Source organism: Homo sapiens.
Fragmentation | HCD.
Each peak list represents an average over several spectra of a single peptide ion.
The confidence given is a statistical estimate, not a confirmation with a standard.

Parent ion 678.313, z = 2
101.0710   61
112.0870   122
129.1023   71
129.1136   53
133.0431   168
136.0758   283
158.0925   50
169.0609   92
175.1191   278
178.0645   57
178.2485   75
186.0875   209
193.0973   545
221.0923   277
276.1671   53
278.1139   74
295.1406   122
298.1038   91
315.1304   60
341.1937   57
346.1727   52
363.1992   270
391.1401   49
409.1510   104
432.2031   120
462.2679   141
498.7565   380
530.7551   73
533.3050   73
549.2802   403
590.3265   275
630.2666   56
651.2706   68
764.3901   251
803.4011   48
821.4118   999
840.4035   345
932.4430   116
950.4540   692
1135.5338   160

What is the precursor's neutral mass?
1354.611 Da; that is (m/z − 1.00728) times 2.

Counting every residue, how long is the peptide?
Length: 14 residues.

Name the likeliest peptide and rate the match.
* GYGQEGSSGAVSTR | 99%

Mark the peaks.
175.12 y1; 276.17 y2; 363.20 y3; 462.27 y4; 533.31 y5; 590.33 y6; 764.39 y8; 821.41 y9; 950.45 y10; 1135.53 y12; 221.09 b2; 278.11 b3; 158.09 y1-NH3; 346.17 y3-NH3; 803.40 y9-H2O; 932.44 y10-H2O; 530.76 y11-H2O^2; 193.10 a2; 186.09 internal GQ; 315.13 internal GQE; 101.07 imm Q; 112.09 imm R-NH3; 129.11 imm R; 136.08 imm Y

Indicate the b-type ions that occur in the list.
b2 and b3.

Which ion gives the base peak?
That peak, m/z 821.4118, is y9: the last 9 residues (GSSGAVSTR), charge 1+.